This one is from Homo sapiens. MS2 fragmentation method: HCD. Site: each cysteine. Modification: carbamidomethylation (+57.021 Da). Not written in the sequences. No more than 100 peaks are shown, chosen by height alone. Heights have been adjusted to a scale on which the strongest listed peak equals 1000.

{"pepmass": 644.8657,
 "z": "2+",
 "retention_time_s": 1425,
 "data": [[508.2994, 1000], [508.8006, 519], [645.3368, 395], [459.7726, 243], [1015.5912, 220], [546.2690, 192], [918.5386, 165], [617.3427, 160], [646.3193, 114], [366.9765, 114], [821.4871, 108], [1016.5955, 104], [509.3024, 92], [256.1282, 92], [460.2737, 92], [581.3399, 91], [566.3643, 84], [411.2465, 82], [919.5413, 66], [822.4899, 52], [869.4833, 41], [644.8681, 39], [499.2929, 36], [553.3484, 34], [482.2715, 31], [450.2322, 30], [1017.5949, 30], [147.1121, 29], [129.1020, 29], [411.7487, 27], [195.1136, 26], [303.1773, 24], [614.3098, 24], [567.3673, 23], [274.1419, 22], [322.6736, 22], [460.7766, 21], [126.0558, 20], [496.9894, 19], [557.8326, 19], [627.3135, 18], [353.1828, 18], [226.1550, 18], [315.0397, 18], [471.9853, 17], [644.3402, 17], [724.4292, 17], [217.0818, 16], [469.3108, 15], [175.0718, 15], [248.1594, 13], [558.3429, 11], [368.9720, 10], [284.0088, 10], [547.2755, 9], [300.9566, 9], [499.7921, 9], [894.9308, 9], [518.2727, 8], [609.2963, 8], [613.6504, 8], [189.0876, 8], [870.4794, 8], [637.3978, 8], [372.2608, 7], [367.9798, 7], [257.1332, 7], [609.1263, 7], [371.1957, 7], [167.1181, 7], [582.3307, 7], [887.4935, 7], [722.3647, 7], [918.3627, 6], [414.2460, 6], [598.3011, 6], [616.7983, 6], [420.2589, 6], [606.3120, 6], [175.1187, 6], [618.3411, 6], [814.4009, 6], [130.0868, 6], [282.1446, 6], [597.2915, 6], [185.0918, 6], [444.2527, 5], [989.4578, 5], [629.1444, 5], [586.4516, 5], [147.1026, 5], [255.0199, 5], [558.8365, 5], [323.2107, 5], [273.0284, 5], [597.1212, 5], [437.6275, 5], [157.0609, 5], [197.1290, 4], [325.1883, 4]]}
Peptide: SSVPPPSAPPPKK
ID confidence: high, 99%
Mods: none
Monoisotopic mass: 1287.7187 Da
Mass error: -1.4 ppm
Intensity explained: 68%
Backbone bonds with an ion: 10 of 12
Protein's organism: Homo sapiens
Precursor neutral mass: 1287.717 Da
Peak annotations: 129.1020 is y1-H2O+, 130.0868 is y1-NH3+, 147.1121 is y1+, 157.0609 is b2-H2O+, 167.1181 is int(PP-CO), 175.0718 is b2+, 185.0918 is int(PS), 195.1136 is int(PP), 197.1290 is int(VP), 226.1550 is int(PK), 256.1282 is b3-H2O+, 257.1332 is b3-H2O+ isotope, 274.1419 is b3+, 282.1446 is int(PPS), 353.1828 is b4-H2O+, 371.1957 is b4+, 372.2608 is y3+, 411.2465 is y8++, 411.7487 is y8++ isotope, 420.2589 is int(PPPK), 450.2322 is b5-H2O+, 459.7726 is y9++, 460.2737 is y9++ isotope, 460.7766 is y9++ 2nd isotope, 469.3108 is y4+, 499.2929 is y10-H2O++, 499.7921 is y10-H2O++ isotope, 508.2994 is y10++, 508.8006 is y10++ isotope, 509.3024 is y10++ 2nd isotope, 557.8326 is y11++, 566.3643 is y5+, 567.3673 is y5+ isotope, 637.3978 is y6+, 644.8681 is prec++, 724.4292 is y7+, 821.4871 is y8+, 822.4899 is y8+ isotope, 918.5386 is y9+, 919.5413 is y9+ isotope, 1015.5912 is y10+, 1016.5955 is y10+ isotope, 1017.5949 is y10+ 2nd isotope